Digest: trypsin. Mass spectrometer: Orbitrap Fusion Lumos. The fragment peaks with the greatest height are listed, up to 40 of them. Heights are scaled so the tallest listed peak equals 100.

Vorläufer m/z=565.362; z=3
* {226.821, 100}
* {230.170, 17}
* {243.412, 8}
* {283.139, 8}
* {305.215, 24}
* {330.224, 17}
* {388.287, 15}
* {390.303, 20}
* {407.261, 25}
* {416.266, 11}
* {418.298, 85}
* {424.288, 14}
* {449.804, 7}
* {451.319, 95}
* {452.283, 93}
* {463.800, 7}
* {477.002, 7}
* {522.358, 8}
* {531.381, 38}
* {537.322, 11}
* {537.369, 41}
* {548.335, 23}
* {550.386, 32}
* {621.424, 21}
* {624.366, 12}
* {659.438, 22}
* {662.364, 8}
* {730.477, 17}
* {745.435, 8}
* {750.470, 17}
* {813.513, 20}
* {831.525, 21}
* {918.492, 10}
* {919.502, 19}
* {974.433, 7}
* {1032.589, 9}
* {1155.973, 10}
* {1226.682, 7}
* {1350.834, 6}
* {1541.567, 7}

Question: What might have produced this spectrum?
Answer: [TMTpro]-IIQATLEAVK[TMTpro] (99%)

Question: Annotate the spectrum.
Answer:
mz,ion
305.215,tag ion
390.303,a1
418.298,b1
451.319,y1
531.381,b2
550.386,y2
621.424,y3
659.438,b3
730.477,b4
750.470,y4
813.513,b5-H2O
831.525,b5

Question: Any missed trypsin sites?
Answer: No, none.

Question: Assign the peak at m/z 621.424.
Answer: Assignment for m/z 621.424: y3, i.e. the last 3 residues (AVK), charge 1+.

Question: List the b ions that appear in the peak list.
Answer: b1, b2, b3, b4 and b5.